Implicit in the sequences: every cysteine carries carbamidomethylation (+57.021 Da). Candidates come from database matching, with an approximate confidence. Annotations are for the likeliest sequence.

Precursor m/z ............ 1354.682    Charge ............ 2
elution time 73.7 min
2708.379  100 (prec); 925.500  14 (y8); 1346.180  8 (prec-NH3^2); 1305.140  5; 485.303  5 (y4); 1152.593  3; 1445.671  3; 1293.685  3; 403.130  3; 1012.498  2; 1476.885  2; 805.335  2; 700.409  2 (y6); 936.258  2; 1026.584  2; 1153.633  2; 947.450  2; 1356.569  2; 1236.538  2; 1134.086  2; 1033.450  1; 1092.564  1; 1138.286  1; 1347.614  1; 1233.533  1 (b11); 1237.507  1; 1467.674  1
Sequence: MAQICEAVENSPLIQVPQNTPQIK
Est. probability: 60%
Measured neutral mass: 2707.349 Da

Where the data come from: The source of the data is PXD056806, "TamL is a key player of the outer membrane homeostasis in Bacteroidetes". The material is from Flavobacterium johnsoniae. Experimental condition: medium: CYE medium. Proteolysis: trypsin. The mass spectrometer was timsTOF Pro.